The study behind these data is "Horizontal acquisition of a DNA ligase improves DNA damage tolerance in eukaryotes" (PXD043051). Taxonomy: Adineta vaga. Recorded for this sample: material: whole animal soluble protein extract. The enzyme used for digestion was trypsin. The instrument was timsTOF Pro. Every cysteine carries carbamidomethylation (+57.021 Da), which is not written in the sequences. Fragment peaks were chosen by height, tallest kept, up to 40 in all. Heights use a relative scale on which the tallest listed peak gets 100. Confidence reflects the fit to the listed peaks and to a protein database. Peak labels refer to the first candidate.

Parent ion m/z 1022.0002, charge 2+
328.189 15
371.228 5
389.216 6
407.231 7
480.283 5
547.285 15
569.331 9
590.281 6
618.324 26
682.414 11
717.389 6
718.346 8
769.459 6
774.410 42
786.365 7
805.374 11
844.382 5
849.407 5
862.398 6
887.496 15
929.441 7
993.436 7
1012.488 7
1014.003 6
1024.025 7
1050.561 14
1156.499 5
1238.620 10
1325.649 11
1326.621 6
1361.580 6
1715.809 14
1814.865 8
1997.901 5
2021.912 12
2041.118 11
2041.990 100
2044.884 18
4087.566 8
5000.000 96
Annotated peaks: y3+ +DVR 389.216 | y5+ +GT 547.285 | y6+ +A 618.324 | y7+ +V 717.389 | y8+ +G 774.410 | y9+ +L 887.496 | y10+ +Y 1050.561 | y12+ +GM 1238.620 | y13+ +S 1325.649 | y16+ +FDQ 1715.809 | y17+ +V 1814.865 | b3+ +DLV 328.189 | b5+ +FD 590.281 | b6+ +Q 718.346 | b7+ +S 805.374 | b8+ +G 862.398 | b9+ +M 993.436 | b10+ +Y 1156.499 | b12+ +LG 1326.621 | y16-H2O++ 849.407 | b8-H2O+ 844.382
ID: DLVFDQSGMYLGVAGTDVR, secure
Elemental formula: C89H139N23O30S
Calculated monoisotopic mass: 2041.9779 Da
Precursor mass error: +3.9 ppm
Explained intensity: 42%
Backbone bonds with an ion: 13 of 18
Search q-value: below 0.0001
Residues whose order the peaks leave open: D1-L2, F4-D5, G15-T16, D17-R19
Another precursor seems to contribute: SPLTVALSYDNGMTWPYK (2+), giving y3+ 407.231 | b6+ 569.331 | b7+ 682.414 | y11+ 1361.580